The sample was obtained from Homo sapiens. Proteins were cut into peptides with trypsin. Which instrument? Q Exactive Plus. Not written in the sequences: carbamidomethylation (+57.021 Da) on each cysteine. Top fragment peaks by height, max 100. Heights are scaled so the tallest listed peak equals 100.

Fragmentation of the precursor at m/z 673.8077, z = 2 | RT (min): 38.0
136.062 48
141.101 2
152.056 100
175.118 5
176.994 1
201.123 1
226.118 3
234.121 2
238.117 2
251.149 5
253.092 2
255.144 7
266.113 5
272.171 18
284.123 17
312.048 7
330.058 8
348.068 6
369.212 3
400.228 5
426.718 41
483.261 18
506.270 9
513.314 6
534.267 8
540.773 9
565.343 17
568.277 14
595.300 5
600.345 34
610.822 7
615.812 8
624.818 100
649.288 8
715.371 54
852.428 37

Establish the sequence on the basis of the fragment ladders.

The uncharged mass of the precursor at m/z 673.8077 (2+) is 1345.601 Da.

y series (read from the C-terminus; start 19.018, water plus a proton):
y1 175.118: +156.100 = R
y2 272.171: +97.053 = P
y3 400.228: +128.057 = Q
y4 513.314: +113.086 = L/I
y5 600.345: +87.031 = S
y6 715.371: +115.026 = D
y7 852.428: +137.057 = H
The gap from the last y ion to the whole peptide (MH+) is 494.18, which corresponds to a stretch that the mass alone does not identify

Putting the steps together: [494.18]HDSLQPR. This is not a full sequence. I and L are not distinguished.

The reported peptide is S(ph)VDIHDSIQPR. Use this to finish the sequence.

- S(ph)VDI: calculated 494.178, observed 494.18
The whole peptide comes to 1345.603 Da, against 1345.601 measured.

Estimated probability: 99%
Labelled peaks: [(175.118, "y1"), (201.123, "int(SI)"), (226.118, "int(QP)"), (251.149, "int(IH)"), (253.092, "int(HD)"), (255.144, "y2-NH3"), (272.171, "y2"), (284.123, "b3-H3PO4"), (400.228, "y3"), (426.718, "y7++"), (483.261, "y8++"), (513.314, "y4"), (534.267, "b5-H3PO4"), (540.773, "y9++"), (600.345, "y5"), (624.818, "precursor-H3PO4++"), (649.288, "b6-H3PO4"), (715.371, "y6"), (852.428, "y7")]